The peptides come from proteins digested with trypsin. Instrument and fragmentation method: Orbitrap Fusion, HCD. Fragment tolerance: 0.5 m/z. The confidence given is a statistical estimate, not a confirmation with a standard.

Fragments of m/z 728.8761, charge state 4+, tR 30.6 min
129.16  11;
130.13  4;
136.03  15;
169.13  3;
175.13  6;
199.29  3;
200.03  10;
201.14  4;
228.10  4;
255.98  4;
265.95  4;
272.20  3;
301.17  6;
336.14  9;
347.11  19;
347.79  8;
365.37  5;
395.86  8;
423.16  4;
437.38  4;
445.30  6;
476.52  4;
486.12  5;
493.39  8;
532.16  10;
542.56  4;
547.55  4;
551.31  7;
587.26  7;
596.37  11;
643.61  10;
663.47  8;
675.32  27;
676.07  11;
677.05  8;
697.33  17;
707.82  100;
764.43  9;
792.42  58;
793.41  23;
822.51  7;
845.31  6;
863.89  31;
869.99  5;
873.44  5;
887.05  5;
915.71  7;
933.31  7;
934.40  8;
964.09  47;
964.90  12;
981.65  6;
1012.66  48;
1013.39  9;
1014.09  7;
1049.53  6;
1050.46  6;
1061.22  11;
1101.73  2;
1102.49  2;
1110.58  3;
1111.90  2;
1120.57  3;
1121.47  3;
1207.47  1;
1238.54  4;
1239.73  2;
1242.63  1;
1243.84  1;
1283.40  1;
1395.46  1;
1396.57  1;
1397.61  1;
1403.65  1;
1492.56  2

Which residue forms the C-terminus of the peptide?
That is lysine (K).

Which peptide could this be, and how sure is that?
LGEKPAPVPPPGEDALRSGGAAPSEPGSSGK, probability 0.99

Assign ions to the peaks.
129.16: y1-H2O, 272.20: a3, 347.11: b7^2, 423.16: y9^2, 445.30: b9^2, 532.16: y6, 551.31: y13^2, 596.37: b6, 675.32: b7-H2O or y22^3, 707.82: y23^3, 764.43: a8, 792.42: b8, 793.41: b8+i, 822.51: y18^2, 845.31: y9, 887.05: y19^2, 915.71: y20^2, 964.09: y21^2, 1012.66: y22^2, 1061.22: y23^2, 1110.58: y24^2